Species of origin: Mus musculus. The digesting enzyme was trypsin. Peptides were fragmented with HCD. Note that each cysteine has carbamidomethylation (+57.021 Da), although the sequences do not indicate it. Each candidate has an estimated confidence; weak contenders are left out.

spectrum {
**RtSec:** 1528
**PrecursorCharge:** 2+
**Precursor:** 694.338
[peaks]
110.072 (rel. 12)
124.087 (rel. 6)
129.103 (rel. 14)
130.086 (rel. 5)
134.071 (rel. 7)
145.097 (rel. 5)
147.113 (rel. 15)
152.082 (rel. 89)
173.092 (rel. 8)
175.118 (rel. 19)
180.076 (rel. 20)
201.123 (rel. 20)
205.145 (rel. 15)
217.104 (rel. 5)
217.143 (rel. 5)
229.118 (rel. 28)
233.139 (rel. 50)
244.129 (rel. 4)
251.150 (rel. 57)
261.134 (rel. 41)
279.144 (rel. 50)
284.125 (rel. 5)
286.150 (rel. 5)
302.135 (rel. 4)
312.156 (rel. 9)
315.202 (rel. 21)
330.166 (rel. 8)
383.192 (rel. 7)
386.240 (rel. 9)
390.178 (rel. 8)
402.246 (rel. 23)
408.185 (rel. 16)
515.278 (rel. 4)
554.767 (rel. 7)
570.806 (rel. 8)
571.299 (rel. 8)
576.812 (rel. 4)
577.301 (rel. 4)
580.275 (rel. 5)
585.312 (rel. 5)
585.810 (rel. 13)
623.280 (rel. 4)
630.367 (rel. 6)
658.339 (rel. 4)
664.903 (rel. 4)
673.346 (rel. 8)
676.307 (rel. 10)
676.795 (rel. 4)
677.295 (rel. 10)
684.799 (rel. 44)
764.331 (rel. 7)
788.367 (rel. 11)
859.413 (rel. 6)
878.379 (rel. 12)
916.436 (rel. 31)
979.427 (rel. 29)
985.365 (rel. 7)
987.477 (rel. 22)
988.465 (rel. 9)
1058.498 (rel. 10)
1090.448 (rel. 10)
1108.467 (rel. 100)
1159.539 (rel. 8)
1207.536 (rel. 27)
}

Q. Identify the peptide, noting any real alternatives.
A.
1) VETAAGADGTEAPAK (confidence 99%)

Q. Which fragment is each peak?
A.
  916.436 y10
  229.118 b2
  987.477 y11
  315.202 y3
  201.123 a2
  147.113 y1
  129.103 y1-H2O
  788.367 y8
  1058.498 y12
  312.156 b3-H2O
  386.240 y4
  1159.539 y13
  330.166 b3
  673.346 y7
  383.192 b4-H2O
  859.413 y9
  130.086 y1-NH3
  284.125 internal ETA-H2O
  580.275 y13 2+
  302.135 internal ETA
  515.278 y5
  244.129 internal TAA

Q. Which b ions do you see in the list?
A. b2 and b3.